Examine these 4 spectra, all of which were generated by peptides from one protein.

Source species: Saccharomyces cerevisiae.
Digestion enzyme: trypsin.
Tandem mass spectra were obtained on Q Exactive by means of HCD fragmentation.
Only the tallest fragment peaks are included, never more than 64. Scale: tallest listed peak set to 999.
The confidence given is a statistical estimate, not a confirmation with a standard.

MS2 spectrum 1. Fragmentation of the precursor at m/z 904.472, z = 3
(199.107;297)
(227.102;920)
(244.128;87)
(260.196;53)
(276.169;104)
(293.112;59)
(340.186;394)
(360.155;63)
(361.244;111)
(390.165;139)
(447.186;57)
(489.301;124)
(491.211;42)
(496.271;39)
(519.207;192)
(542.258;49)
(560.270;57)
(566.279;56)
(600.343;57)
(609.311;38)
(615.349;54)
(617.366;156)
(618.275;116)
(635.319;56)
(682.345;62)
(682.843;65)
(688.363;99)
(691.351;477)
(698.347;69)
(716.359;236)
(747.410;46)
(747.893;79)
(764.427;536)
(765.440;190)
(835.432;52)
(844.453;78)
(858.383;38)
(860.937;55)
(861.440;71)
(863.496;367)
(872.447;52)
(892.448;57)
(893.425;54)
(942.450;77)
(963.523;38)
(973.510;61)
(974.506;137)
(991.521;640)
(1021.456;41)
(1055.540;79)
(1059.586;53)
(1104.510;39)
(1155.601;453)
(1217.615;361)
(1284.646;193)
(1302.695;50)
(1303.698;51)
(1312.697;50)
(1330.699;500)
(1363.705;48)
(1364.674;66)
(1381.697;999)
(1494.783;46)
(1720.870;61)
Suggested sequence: FKPFN(deam)SIGVPELPEYEVFQQTLK
Est. probability: 0.95
Labelled peaks:
m/z 199.107: internal-PE-CO
m/z 227.102: internal-PE
m/z 260.196: y2
m/z 276.169: b2
m/z 293.112: internal-EY
m/z 340.186: internal-PEL
m/z 360.155: internal-PFN(deam)
m/z 361.244: y3
m/z 390.165: internal-PEY
m/z 447.186: internal-PFN(deam)S
m/z 489.301: y4
m/z 519.207: internal-PEYE
m/z 560.270: internal-PFN(deam)SI
m/z 566.279: internal-PELPE
m/z 609.311: b11^2
m/z 617.366: y5
m/z 618.275: internal-PEYEV
m/z 635.319: b5
m/z 682.345: y11-H2O^2
m/z 682.843: y11-NH3^2
m/z 691.351: y11^2
m/z 747.893: y12^2
m/z 764.427: y6
m/z 835.432: b7
m/z 860.937: y14^2
m/z 861.440: y14^2 M+1
m/z 863.496: y7
m/z 892.448: b8
m/z 963.523: a9
m/z 973.510: b9-H2O
m/z 991.521: b9
m/z 1155.601: y9
m/z 1217.615: b11
m/z 1284.646: y10
m/z 1312.697: b12-H2O
m/z 1330.699: b12
m/z 1364.674: y11-NH3
m/z 1381.697: y11
m/z 1494.783: y12
m/z 1720.870: y14

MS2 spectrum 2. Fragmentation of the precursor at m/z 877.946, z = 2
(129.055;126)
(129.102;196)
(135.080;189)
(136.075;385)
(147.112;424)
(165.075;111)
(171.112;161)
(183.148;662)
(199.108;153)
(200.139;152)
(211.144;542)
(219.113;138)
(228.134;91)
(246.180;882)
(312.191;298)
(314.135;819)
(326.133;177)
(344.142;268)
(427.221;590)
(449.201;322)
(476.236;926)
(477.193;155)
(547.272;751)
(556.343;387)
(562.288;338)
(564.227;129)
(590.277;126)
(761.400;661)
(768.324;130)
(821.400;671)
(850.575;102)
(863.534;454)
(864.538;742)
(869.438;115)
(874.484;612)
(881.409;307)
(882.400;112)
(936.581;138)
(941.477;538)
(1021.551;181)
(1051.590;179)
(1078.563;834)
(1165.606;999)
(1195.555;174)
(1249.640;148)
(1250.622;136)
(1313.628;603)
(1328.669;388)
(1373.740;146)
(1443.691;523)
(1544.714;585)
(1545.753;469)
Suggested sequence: LPTDYSGFITLAN(deam)DVK
Est. probability: 0.95
Labelled peaks:
m/z 129.102: y1-H2O
m/z 136.075: imm Y
m/z 147.112: y1
m/z 171.112: internal-PT-CO
m/z 183.148: a2
m/z 199.108: internal-PT
m/z 211.144: b2
m/z 246.180: y2
m/z 312.191: b3
m/z 314.135: internal-PTD
m/z 427.221: b4
m/z 476.236: y4
m/z 477.193: internal-PTDY
m/z 547.272: y5
m/z 562.288: a5
m/z 564.227: internal-PTDYS
m/z 590.277: b5
m/z 761.400: y7
m/z 821.400: y15^2
m/z 869.438: precursor-NH3^2
m/z 874.484: y8
m/z 881.409: b8
m/z 1021.551: y9
m/z 1078.563: y10
m/z 1165.606: y11
m/z 1328.669: y12
m/z 1443.691: y13

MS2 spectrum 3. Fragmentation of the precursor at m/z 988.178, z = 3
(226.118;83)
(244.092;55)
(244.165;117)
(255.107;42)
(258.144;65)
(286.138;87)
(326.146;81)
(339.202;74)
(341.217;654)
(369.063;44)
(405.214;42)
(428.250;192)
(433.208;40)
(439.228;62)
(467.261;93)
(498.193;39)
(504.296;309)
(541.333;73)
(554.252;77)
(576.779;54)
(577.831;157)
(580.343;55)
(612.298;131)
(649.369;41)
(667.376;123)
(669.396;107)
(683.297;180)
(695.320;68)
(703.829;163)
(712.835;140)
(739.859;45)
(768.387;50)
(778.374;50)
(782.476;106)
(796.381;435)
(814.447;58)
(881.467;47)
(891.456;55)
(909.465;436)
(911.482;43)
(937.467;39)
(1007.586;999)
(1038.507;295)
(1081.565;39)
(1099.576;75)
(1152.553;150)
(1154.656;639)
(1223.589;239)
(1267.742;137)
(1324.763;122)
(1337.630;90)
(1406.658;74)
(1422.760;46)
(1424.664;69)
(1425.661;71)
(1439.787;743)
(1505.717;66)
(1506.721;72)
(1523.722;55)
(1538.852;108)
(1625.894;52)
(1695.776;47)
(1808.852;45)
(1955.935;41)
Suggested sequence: TSHLDELIENANSVN(deam)GIFPQLQLSPPK
Est. probability: 0.99
Labelled peaks:
m/z 226.118: internal-PQ
m/z 244.092: internal-EN
m/z 244.165: y2
m/z 286.138: internal-N(deam)GI
m/z 326.146: b3
m/z 339.202: internal-PQL
m/z 341.217: y3
m/z 428.250: y4
m/z 433.208: internal-N(deam)GIF
m/z 439.228: b4
m/z 467.261: internal-PQLQ
m/z 504.296: y9^2
m/z 541.333: y5
m/z 554.252: b5
m/z 576.779: b10^2
m/z 577.831: y10^2
m/z 580.343: internal-PQLQL
m/z 612.298: b11^2
m/z 667.376: internal-PQLQLS
m/z 669.396: y6
m/z 683.297: b6
m/z 703.829: b13-H2O^2
m/z 712.835: b13^2
m/z 768.387: a7
m/z 778.374: b7-H2O
m/z 782.476: y7
m/z 796.381: b7
m/z 881.467: a8
m/z 891.456: b8-H2O
m/z 909.465: b8
m/z 1007.586: y9
m/z 1038.507: b9
m/z 1152.553: b10
m/z 1154.656: y10
m/z 1223.589: b11
m/z 1267.742: y11
m/z 1324.763: y12
m/z 1337.630: b12
m/z 1406.658: b13-H2O
m/z 1422.760: y13-NH3
m/z 1424.664: b13
m/z 1425.661: b13 M+1
m/z 1439.787: y13
m/z 1505.717: b14-H2O
m/z 1506.721: b14-H2O M+1
m/z 1523.722: b14
m/z 1538.852: y14
m/z 1625.894: y15
m/z 1695.776: b16
m/z 1808.852: b17
m/z 1955.935: b18

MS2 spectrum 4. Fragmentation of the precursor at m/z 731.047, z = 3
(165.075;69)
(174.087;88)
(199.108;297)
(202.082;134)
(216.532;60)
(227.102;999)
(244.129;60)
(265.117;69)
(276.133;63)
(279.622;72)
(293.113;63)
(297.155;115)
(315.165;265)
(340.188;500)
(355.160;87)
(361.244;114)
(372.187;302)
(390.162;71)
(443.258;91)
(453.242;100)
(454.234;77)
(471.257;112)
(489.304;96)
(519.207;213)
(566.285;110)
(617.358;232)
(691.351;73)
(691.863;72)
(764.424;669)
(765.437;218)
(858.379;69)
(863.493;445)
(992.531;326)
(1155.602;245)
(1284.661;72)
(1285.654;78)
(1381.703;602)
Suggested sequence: NSIGVPELPEYEVFQQTLK
Est. probability: 0.99
Labelled peaks:
m/z 174.087: a2
m/z 199.108: internal-PE-CO
m/z 202.082: b2
m/z 227.102: internal-PE
m/z 265.117: internal-EY-CO
m/z 276.133: internal-FQ
m/z 293.113: internal-EY
m/z 297.155: b3-H2O
m/z 315.165: b3
m/z 340.188: internal-PEL
m/z 355.160: b4-NH3
m/z 361.244: y3
m/z 372.187: b4
m/z 390.162: internal-PEY
m/z 443.258: a5
m/z 453.242: b5-H2O
m/z 454.234: b5-NH3
m/z 471.257: b5
m/z 489.304: y4
m/z 519.207: internal-PEYE
m/z 566.285: internal-PELPE
m/z 617.358: y5
m/z 691.351: y11^2
m/z 764.424: y6
m/z 863.493: y7
m/z 992.531: y8
m/z 1155.602: y9
m/z 1284.661: y10
m/z 1285.654: y10 M+1
m/z 1381.703: y11

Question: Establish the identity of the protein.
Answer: N-alpha-acetyltransferase 35, NatC auxiliary subunit (MAK10, Q02197).

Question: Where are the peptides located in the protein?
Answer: TSHLDELIENANSVNGIFPQLQLSPPK (242-268), LPTDYSGFITLANDVK (291-306), FKPFNSIGVPELPEYEVFQQTLK (587-609), NSIGVPELPEYEVFQQTLK (591-609).

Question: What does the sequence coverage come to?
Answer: Together they cover 66 out of 733 residues (9%).